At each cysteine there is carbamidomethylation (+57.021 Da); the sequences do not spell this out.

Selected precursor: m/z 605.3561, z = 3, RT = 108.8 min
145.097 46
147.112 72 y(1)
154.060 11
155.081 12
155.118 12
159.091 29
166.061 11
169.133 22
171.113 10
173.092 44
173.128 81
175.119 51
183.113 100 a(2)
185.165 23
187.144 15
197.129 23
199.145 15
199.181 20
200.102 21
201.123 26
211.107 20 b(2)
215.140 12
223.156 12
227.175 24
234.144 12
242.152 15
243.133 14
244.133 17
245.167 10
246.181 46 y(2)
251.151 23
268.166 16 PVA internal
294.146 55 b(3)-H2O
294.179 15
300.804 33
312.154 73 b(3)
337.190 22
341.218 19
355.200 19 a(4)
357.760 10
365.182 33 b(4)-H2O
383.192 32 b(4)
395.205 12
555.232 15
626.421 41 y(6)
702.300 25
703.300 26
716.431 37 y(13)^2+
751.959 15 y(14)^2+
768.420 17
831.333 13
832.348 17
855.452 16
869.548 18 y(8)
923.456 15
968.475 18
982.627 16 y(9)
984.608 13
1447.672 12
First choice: [Gln->pyro-Glu]-QVTAAQLHLKDPVAIVK [99%]
Monoisotopic mass: 1813.0462 Da
Explained intensity: 39%
Cleavages seen: 8 of 16
Source protein: Large ribosomal subunit protein uL13m (Mrpl13, F7FDQ1)
Taxon: Rattus norvegicus
Neutral mass: 1813.046 Da
Residues the ladder does not order: Q1-V2, A5-H8, K10-D11, P12-I15

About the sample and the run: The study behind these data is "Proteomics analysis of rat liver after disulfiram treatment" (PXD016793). The sample analysed here came from Rattus norvegicus. Sample details: strain: Sprague-Dawley; material: liver; treatment: disulfiram; dose: 100 mg/kg body weight; medium: standard diet; time: 12 weeks. The peptides come from proteins digested with trypsin. Mass spectrometer: Q Exactive. Fragmentation method: HCD.